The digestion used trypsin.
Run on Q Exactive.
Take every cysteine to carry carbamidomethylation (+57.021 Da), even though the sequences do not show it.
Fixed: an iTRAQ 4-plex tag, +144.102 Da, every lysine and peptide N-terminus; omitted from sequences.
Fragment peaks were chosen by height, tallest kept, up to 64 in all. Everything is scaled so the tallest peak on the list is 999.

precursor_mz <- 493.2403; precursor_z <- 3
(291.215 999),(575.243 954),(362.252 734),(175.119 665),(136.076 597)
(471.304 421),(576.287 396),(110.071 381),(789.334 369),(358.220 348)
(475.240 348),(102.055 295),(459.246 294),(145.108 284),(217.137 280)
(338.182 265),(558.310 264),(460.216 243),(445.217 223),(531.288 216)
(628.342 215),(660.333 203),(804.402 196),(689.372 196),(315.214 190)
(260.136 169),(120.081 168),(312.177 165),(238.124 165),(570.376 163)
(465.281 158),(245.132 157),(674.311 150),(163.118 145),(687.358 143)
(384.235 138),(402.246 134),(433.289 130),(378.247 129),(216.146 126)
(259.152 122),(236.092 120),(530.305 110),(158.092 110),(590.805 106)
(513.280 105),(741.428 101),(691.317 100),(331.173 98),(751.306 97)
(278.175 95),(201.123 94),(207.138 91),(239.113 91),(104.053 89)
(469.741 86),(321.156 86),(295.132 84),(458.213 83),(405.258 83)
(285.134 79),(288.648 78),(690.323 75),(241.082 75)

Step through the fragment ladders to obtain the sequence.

Precursor m/z = 493.2403, charge = 3+, neutral mass = 1476.699 Da.

From a start of water plus a proton (19.018), the y ions read from the C-terminal end:
y1 175.119: +156.101 = R
y2 338.182: +163.063 = Y
y3 475.240: +137.058 = H
y4 576.287: +101.047 = T
y5 689.372: +113.085 = L/I
y6 804.402: +115.030 = D
Step from the last y ion to MH+: 673.30 = an unassigned stretch

Starting from a proton (1.007), the b series reads from the N-terminus:
b1 260.136: +259.129 = D with the terminal +144.10
b2 331.173: +71.037 = A
b3 460.216: +129.043 = E
b4 575.243: +115.027 = D
b5 674.311: +99.068 = V
b6 789.334: +115.023 = D

Record: peptide DAEDVDLTHYR, matched; mass 1476.697 Da, calculated. The mass differences alone cannot distinguish L from I.

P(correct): 0.99
Peaks accounted for: 102.055 is imm E | 110.071 is imm H | 136.076 is imm Y | 145.108 is cleaved tag | 158.092 is y1-NH3 | 175.119 is y1 | 238.124 is y3^2 | 260.136 is b1 | 288.648 is y4^2 | 321.156 is y2-NH3 | 331.173 is b2 | 338.182 is y2 | 458.213 is y3-NH3 | 460.216 is b3 | 475.240 is y3 | 575.243 is b4 | 576.287 is y4 | 674.311 is b5 | 689.372 is y5 | 789.334 is b6 | 804.402 is y6